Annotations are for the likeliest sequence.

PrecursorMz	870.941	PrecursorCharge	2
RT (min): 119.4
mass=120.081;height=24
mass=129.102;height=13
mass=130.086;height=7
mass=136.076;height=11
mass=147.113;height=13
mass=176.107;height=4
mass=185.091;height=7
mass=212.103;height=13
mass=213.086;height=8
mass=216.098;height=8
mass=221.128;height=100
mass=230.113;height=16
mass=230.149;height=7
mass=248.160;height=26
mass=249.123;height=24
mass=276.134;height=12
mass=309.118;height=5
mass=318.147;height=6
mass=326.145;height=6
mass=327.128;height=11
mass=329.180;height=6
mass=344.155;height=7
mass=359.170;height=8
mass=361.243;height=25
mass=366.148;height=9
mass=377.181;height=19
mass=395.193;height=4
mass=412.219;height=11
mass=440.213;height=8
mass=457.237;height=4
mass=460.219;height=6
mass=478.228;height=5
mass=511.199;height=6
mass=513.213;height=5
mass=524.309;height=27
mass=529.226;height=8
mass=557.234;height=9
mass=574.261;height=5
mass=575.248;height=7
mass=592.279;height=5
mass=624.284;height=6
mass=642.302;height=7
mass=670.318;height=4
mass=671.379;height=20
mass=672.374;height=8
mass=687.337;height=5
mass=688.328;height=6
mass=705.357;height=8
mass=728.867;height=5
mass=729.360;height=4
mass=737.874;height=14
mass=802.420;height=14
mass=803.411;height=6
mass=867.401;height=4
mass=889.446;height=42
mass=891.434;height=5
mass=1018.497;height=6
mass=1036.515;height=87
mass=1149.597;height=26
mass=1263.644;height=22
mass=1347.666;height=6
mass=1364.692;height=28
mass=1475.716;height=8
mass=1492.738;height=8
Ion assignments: [(147.113, "y1"), (248.160, "y2"), (361.243, "y3"), (524.309, "y4"), (671.379, "y5"), (802.420, "y6"), (889.446, "y7"), (1036.515, "y8"), (1149.597, "y9"), (1263.644, "y10"), (1364.692, "y11"), (1492.738, "y12"), (249.123, "b2"), (377.181, "b3"), (478.228, "b4"), (592.279, "b5"), (705.357, "b6"), (129.102, "y1-H2O"), (130.086, "y1-NH3"), (230.149, "y2-H2O"), (1018.497, "y8-H2O"), (1347.666, "y11-NH3"), (737.874, "y12-H2O++"), (359.170, "b3-H2O"), (460.219, "b4-H2O"), (574.261, "b5-H2O"), (575.248, "b5-NH3"), (687.337, "b6-H2O"), (688.328, "b6-NH3"), (1475.716, "b12-H2O"), (221.128, "a2"), (212.103, "int. QT-H2O"), (216.098, "int. TN"), (230.113, "int. QT"), (276.134, "int. FQ"), (326.145, "int. QTN-H2O"), (329.180, "int. TNI"), (344.155, "int. QTN"), (366.148, "int. FSM"), (457.237, "int. QTNI"), (513.213, "int. FSMF"), (120.081, "imm F"), (136.076, "imm Y")]
Top hit: TFQTNIFSMFYLTK
Certainty: high
Next best: none close
Modified residues: none
Chemical formula: C83H121N17O22S
Calculated monoisotopic mass: 1739.8593 Da
Matched intensity: 84%
Backbone bonds with an ion: 12 of 13
Precursor neutral mass: 1739.867 Da

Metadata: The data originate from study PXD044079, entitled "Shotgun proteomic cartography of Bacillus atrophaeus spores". The sample was obtained from Bacillus atrophaeus ATCC 9372. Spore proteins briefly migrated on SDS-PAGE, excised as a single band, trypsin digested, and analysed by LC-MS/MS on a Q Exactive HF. Proteolysis was carried out with trypsin. Run on Q Exactive HF.